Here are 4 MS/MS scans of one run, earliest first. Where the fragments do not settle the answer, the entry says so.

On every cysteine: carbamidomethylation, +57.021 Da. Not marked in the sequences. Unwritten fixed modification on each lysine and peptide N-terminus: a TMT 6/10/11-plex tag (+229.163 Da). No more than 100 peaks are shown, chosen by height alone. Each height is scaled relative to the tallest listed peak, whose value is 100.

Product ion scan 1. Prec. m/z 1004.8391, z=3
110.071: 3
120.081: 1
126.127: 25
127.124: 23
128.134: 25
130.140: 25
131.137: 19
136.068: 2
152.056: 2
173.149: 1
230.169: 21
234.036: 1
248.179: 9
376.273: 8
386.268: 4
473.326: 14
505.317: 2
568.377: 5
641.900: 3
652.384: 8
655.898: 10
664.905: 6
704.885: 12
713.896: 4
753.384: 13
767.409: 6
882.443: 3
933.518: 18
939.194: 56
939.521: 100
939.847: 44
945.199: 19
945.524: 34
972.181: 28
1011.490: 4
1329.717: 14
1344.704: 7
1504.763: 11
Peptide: RLS[+79.9663]SAS[+79.9663]TGKPPLSVEDDFEK selected as M+2
ID confidence: unlikely
Alternatives: RLS[+79.9663]SASTGKPPLS[+79.9663]VEDDFEK selected as M+2, unlikely; RLS[+79.9663]S[+79.9663]ASTGKPPLSVEDDFEK selected as M+2, unlikely; RLSS[+79.9663]AS[+79.9663]TGKPPLSVEDDFEK selected as M+2, unlikely
These differ only in where the modification sits.
What each peak is, assuming the first: 130.140: reporter ion; 126.127: reporter ion; 128.134: reporter ion; 127.124: reporter ion; 230.169: intact tag; 131.137: reporter ion; 753.384: b4; 704.885: b9-98^2; 1504.763: y11; 376.273: y1; 652.384: y3; 767.409: y4; 568.377: b3-98; 1011.490: y6; 386.268: b1; 882.443: y5; 505.317: y2; 120.081: immonium F

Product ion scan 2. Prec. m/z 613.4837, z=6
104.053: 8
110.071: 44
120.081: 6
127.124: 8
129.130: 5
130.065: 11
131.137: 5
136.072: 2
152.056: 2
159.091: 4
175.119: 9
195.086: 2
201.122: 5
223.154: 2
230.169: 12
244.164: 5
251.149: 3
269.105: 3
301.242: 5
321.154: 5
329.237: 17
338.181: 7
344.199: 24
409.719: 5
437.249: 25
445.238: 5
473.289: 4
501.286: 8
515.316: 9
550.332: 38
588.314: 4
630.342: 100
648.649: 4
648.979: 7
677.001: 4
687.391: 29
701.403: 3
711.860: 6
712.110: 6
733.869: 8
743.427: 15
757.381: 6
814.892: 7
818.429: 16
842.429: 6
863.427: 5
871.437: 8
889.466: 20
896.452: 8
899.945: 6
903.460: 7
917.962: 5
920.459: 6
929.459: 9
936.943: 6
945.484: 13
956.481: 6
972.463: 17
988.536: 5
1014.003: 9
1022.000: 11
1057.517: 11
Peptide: VWDLSDIDKDGHLDRDEFAVAMHLVYR selected as M+2
ID confidence: confident
What each peak is: 630.342: b3; 110.071: immonium H; 550.332: y4; 687.391: y5; 437.249: y3; 344.199: y5^2; 889.466: y7; 329.237: b1; 818.429: y6; 743.427: b4; 945.484: b6; 230.169: intact tag; 175.119: y1; 515.316: b2; 127.124: reporter ion; 104.053: immonium M; 338.181: y2; 120.081: immonium F; 201.122: int. LS; 301.242: a1; 409.719: y6^2; 988.536: y8; 917.962: y15^2; 445.238: y7^2; 129.130: reporter ion; 321.154: y2-17; 131.137: reporter ion; 473.289: int. DK; 677.001: y17^3; 159.091: immonium W; 588.314: int. DKD; 251.149: int. HL; 701.403: int. DIDK; 269.105: int. MH; 223.154: int. HL-28; 195.086: int. GH

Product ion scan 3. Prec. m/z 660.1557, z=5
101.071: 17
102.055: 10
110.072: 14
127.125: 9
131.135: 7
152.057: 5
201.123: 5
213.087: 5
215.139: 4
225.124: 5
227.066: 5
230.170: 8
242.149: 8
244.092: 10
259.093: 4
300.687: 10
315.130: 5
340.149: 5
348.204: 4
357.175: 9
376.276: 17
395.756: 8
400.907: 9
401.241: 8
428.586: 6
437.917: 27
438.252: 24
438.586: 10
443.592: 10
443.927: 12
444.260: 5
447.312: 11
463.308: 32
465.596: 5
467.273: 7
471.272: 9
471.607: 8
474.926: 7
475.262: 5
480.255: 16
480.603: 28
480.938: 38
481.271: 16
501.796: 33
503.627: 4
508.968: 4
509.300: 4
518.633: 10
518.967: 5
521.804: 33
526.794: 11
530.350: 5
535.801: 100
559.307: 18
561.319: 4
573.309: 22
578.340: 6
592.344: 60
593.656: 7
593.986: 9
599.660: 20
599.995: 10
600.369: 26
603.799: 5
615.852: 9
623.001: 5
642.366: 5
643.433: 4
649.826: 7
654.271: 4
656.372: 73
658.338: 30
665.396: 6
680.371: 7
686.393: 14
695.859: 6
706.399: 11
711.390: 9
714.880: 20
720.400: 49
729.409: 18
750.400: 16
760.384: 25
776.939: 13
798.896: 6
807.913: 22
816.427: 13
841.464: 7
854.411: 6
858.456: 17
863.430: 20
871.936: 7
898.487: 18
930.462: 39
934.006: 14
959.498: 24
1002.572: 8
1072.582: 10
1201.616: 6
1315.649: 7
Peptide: LREFASHLQQLQDALNELTEEHSK selected as M+2
ID confidence: confident
What each peak is: 535.801: b7^2; 656.372: b9^2; 592.344: b8^2; 720.400: b10^2; 480.938: b10^3 13C; 463.308: y2; 658.338: y9^2; 480.603: b10^3; 437.917: b9^3; 600.369: y3; 959.498: y6; 438.252: b9^3 13C; 807.913: y12^2; 714.880: y10^2; 863.430: y13-17^2; 729.409: y4; 898.487: b13^2; 101.071: immonium Q; 858.456: y5; 376.276: y1; 750.400: y11^2; 480.255: y6^2; 481.271: b10^3 13C2; 110.072: immonium H; 934.006: b14^2; 776.939: b11^2; 526.794: b7-18^2; 244.092: int. QD; 1072.582: y7; 102.055: immonium E; 300.687: y3^2; 438.586: b9^3 13C2; 357.175: int. LQD; 127.125: reporter ion; 242.149: int. LQ; 230.170: intact tag; 649.826: y9-17^2; 871.936: y13^2; 467.273: b6^2; 131.135: reporter ion; 1201.616: y8; 623.001: b14^3; 315.130: int. QDA; 259.093: int. EE; 215.139: int. LT

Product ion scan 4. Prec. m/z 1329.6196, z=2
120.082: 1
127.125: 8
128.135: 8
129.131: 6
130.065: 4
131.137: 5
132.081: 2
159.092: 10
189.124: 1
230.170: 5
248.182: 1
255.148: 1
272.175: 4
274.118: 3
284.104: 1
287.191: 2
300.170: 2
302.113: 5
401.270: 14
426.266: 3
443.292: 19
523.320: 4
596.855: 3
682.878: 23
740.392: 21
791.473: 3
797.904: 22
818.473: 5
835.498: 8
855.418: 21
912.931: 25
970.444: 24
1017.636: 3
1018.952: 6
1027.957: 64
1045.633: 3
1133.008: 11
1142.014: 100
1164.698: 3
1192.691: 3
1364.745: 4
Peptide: GRPPPTPLFGDDDDDDDIDWLG selected as M+1
ID confidence: confident
What each peak is: 1142.014: b19^2; 1027.957: b17^2; 912.931: b15^2; 970.444: b16^2; 682.878: b11^2; 797.904: b13^2; 740.392: b12^2; 855.418: b14^2; 443.292: b2; 1133.008: b19-18^2; 159.092: immonium W; 127.125: reporter ion; 128.135: reporter ion; 835.498: b6; 129.131: reporter ion; 1018.952: b17-18^2; 131.137: reporter ion; 230.170: intact tag; 302.113: int. DW; 818.473: b6-17; 272.175: int. WL-28; 523.320: b3-17; 1364.745: b11; 1045.633: b8; 1017.636: a8; 1192.691: b9; 274.118: int. DW-28; 1164.698: a9; 426.266: b2-17; 300.170: int. WL; 287.191: b1; 189.124: y2; 120.082: immonium F

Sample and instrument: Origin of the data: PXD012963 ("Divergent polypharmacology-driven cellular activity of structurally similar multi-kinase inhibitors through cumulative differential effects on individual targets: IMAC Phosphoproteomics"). Taxon: Homo sapiens. The study compares two structurally related multi-kinase inhibitors, foretinib and cabozantinib, in lung cancer cells to explain their different anticancer activity. This dataset holds IMAC phosphoproteomics of H1155 cells treated with either drug or DMSO in duplicate, with all six samples combined in one TMT 6-plex pool and split into fractions. The sample: strain: NCI-H1155; material: cells; health: lung cancer cell line; dose: 1 µM; time: 3 h; extract: IMAC phosphopeptide enrichment; tmt channels: DMSO vehicle, foretinib, cabozantinib (duplicates each). Cleaved with trypsin. Analysis was carried out on Q Exactive.